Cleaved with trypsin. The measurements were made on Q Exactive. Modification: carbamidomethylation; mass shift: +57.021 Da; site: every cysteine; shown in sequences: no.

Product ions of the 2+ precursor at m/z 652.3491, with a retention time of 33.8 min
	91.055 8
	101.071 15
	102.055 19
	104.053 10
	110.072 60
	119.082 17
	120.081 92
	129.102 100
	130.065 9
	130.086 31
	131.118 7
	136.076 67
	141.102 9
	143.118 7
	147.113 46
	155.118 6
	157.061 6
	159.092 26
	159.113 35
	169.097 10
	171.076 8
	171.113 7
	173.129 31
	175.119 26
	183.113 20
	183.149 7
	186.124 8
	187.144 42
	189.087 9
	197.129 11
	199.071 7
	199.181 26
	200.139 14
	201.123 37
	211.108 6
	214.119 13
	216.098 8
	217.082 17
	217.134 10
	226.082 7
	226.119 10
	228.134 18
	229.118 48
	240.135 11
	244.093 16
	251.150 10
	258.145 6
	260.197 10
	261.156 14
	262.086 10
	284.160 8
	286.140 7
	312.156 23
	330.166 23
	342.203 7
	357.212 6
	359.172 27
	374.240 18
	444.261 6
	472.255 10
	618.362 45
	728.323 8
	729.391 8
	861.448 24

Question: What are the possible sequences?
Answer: IDTLNEPFNIK
Match probability: 99%

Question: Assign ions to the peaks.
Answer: 102.055 immonium E; 120.081 immonium F; 129.102 y1-H2O; 130.086 y1-NH3; 147.113 y1; 201.123 a2; 211.108 b2-H2O; 229.118 b2; 260.197 y2; 312.156 b3-H2O; 330.166 b3; 357.212 y3-NH3; 359.172 int PFN; 374.240 y3; 472.255 int PFNI; 618.362 y5; 729.391 y6-H2O; 861.448 y7

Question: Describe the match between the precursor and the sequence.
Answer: The error is +1.3 ppm, given a calculated m/z of 652.3483.